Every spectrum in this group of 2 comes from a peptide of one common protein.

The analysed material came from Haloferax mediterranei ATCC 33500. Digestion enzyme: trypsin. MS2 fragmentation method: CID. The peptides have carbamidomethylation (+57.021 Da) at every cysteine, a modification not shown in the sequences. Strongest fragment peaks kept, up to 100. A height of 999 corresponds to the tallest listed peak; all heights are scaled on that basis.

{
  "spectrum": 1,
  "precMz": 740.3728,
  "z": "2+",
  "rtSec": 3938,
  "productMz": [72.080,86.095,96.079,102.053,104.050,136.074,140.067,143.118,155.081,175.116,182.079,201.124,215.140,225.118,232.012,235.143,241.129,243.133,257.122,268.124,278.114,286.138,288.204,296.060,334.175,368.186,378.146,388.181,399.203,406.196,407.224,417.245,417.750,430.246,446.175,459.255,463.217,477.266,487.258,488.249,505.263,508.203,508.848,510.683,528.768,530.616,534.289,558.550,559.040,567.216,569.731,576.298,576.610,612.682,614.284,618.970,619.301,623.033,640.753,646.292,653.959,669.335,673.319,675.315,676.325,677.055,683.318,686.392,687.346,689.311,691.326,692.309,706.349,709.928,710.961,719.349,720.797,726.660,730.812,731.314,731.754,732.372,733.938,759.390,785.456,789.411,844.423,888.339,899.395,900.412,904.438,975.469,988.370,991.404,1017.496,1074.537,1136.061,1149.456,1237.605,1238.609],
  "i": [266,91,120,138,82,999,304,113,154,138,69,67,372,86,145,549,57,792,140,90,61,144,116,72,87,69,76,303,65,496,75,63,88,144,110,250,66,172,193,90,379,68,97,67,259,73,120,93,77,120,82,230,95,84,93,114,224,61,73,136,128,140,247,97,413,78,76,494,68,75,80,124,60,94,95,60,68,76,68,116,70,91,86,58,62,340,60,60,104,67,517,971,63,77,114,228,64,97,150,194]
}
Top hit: EIYVADLGSDEIR
Confidence: near certain, 99%
What each peak is:
y1	175.116
y2	288.204
y3	417.245
y5	619.301
y6	676.325
y7	789.411
y8	904.438
y9	975.469
y9 2+	488.249
y10	1074.537
y11	1237.605
b2	243.133
b3	406.196
b4	505.263
b5	576.298
b6	691.326
y10-H2O 2+	528.768
b3-H2O	388.181
b4-H2O	487.258
b6-H2O	673.319
a1	102.053
a2	215.140
a4	477.266
VAD internal	286.138
YVA internal	334.175
immonium V	72.080
immonium L/I	86.095
immonium Y	136.074
y11 isotope	1238.609

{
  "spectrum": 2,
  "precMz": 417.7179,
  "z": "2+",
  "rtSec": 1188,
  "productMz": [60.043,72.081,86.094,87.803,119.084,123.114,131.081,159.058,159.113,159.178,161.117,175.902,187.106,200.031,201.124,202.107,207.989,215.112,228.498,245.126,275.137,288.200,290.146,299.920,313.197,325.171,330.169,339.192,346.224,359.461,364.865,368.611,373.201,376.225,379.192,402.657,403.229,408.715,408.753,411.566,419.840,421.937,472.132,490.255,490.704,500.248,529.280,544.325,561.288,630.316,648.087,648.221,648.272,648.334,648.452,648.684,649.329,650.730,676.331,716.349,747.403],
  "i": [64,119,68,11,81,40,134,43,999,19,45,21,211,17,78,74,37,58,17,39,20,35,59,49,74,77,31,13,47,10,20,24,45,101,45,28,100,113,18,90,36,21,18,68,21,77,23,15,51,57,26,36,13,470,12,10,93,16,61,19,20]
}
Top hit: SVSASLDR
Confidence: near certain, 99%
What each peak is:
y2	290.146
y3	403.229
y4	490.255
y5	561.288
y6	648.334
y7	747.403
b2	187.106
y6-H2O	630.316
a2	159.113
p-H2O 2+	408.715
SL internal	201.124
immonium S	60.043
immonium V	72.081
immonium L/I	86.094

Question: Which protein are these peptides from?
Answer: Acylaminoacyl-peptidase (yuxL, I3R363).

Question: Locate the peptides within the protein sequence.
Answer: EIYVADLGSDEIR (320-332), SVSASLDR (333-340).

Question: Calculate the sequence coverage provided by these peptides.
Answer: A total of 21 of 710 residues (3%).